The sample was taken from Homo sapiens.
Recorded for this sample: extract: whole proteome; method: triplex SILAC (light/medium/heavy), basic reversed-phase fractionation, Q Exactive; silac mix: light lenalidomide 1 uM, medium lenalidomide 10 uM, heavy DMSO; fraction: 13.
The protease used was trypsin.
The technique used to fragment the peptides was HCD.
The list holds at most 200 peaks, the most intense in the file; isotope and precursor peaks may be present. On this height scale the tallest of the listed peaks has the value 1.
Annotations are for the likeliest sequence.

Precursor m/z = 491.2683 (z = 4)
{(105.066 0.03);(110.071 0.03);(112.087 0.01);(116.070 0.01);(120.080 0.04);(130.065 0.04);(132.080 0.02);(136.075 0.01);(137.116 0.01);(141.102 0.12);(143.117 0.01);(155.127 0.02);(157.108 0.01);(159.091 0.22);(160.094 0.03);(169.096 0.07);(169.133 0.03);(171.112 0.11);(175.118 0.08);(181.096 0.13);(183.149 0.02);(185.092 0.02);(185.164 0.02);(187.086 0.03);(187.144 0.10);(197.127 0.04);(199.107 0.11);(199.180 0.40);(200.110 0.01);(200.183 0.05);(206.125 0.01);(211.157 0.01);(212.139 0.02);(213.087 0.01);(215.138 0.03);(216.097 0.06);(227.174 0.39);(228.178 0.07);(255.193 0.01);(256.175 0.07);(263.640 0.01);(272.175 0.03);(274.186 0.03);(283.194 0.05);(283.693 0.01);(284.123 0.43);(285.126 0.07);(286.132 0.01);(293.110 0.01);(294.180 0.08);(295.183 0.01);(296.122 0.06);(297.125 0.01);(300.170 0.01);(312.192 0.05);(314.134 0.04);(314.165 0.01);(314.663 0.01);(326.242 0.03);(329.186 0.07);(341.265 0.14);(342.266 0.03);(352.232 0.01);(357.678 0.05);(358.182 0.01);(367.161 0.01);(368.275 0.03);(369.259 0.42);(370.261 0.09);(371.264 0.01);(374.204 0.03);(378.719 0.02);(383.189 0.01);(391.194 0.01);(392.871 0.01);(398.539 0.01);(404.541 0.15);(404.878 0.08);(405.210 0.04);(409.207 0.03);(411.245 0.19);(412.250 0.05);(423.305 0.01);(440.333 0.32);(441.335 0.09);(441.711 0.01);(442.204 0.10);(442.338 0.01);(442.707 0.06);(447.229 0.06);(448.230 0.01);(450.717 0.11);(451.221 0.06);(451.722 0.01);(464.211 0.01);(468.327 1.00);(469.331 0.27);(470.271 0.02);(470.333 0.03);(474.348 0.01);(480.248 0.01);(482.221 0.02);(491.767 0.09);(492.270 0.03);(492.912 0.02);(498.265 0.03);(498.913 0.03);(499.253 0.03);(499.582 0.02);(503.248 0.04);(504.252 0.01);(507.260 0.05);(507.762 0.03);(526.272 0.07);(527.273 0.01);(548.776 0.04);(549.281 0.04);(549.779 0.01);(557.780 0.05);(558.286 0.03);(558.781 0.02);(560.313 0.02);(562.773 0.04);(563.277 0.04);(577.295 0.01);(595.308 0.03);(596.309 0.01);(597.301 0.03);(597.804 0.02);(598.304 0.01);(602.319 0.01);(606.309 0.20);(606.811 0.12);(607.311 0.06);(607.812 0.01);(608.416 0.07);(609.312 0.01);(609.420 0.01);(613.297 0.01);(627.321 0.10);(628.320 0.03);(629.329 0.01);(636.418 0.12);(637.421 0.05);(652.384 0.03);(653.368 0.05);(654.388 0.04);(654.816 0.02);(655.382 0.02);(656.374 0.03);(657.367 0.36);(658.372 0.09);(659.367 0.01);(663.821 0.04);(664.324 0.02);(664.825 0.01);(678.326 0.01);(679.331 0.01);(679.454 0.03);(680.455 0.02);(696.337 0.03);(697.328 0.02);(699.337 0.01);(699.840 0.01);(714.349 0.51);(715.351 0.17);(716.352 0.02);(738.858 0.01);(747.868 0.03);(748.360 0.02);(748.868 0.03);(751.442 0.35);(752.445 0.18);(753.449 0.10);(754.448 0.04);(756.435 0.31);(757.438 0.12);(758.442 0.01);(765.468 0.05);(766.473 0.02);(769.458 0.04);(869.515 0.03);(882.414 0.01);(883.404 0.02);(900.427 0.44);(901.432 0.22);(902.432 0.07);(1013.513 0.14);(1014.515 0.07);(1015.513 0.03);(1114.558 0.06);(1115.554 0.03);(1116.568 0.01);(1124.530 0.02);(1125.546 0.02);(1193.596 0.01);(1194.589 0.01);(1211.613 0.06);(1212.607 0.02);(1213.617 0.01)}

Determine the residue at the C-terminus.
Arginine, written R.

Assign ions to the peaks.
175.118 y(1), 274.186 y(2), 411.245 y(3), 206.125 y(3)++, 526.272 y(4), 263.640 y(4)++, 627.321 y(5), 314.165 y(5)++, 714.349 y(6), 357.678 y(6)++, 900.427 y(7), 450.717 y(7)++, 1013.513 y(8), 507.260 y(8)++, 1114.558 y(9), 557.780 y(9)++, 1211.613 y(10), 606.309 y(10)++, 404.541 y(10)+++, 663.821 y(11)++, 699.337 y(12)++, 747.868 y(13)++, 498.913 y(13)+++, 256.175 b(2), 369.259 b(3), 468.327 b(4), 283.194 b(5)++, 636.418 b(6), 751.442 b(7), 157.108 y(1)-H2O, 609.312 y(5)-H2O, 696.337 y(6)-H2O, 697.328 y(6)-NH3, 882.414 y(7)-H2O, 883.404 y(7)-NH3, 441.711 y(7)-H2O++, 442.204 y(7)-NH3++, 548.776 y(9)-H2O++, 1193.596 y(10)-H2O, 1194.589 y(10)-NH3, 597.301 y(10)-H2O++, 654.816 y(11)-H2O++, 738.858 y(13)-H2O++, 120.080 b(2)-NH3++, 352.232 b(3)-NH3, 659.367 b(12)-H2O++, 341.265 a(3), 440.333 a(4), 141.102 internal-PA-CO, 169.096 internal-PA, 169.133 internal-VP-CO, 171.112 internal-PT-CO, 181.096 internal-PT-H2O, 185.092 internal-DP-CO, 187.144 internal-TL-CO, 197.127 internal-VP, 199.107 internal-PT, 213.087 internal-DP, 215.138 internal-TL, 272.175 internal-LW-CO, 284.123 internal-PAD, 294.180 internal-PTL-H2O, 296.122 internal-DPT-H2O, 300.170 internal-LW, 312.192 internal-PTL, 314.134 internal-DPT, 383.189 internal-VPAD, 482.221 internal-PADPT, 498.265 internal-PTLW, 595.308 internal-PADPTL, 110.071 immonium H, 112.087 immonium R-NH3, 159.091 immonium W, 160.094 immonium W M+1, 200.110 internal-PT M+1, 283.693 b(5)++ M+1, 285.126 internal-PAD M+1, 286.132 internal-PAD M+2, 295.183 internal-PTL-H2O M+1, 297.125 internal-DPT-H2O M+1, 342.266 a(3) M+1, 358.182 y(6)++ M+1, 370.261 b(3) M+1, 371.264 b(3) M+2, 404.878 y(10)+++ M+1, 405.210 y(10)+++ M+2, 412.250 y(3) M+1, 441.335 a(4) M+1, 442.338 a(4) M+2, 442.707 y(7)-NH3++ M+1, 451.221 y(7)++ M+1, 451.722 y(7)++ M+2, 469.331 b(4) M+1, 470.333 b(4) M+2, 507.762 y(8)++ M+1, 527.273 y(4) M+1, 549.281 y(9)-H2O++ M+1, 549.779 y(9)-H2O++ M+2, 558.286 y(9)++ M+1, 596.309 internal-PADPTL M+1, 597.804 y(10)-H2O++ M+1, 598.304 y(10)-H2O++ M+2, 606.811 y(10)++ M+1, 607.311 y(10)++ M+2, 607.812 y(10)++ M+3, 628.320 y(5) M+1, 629.329 y(5) M+2, 637.421 b(6) M+1, 664.324 y(11)++ M+1, 664.825 y(11)++ M+2, 699.840 y(12)++ M+1, 715.351 y(6) M+1, 716.352 y(6) M+2, 752.445 b(7) M+1, 753.449 b(7) M+2, 754.448 b(7) M+3, 901.432 y(7) M+1, 902.432 y(7) M+2, 1014.515 y(8) M+1, 1015.513 y(8) M+2, 1115.554 y(9) M+1, 1212.607 y(10) M+1, 1213.617 y(10) M+2

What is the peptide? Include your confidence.
RVIVPADPTLWSTDHVR - near certain, 99%

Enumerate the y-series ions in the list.
y1, y2, y3, y4, y5, y6, y7, y8, y9, y10, y11, y12 and y13.

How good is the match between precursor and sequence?
The m/z calculates to 491.2693, so the error is -2.1 ppm.

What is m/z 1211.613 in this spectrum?
Ion: y(10). m/z: 1211.613. Corresponds to the last 10 residues (PTLWSTDHVR), charge 1+.

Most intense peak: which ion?
That's b(4) at m/z 468.327, in other words the first 4 residues (RVIV), charge 1+.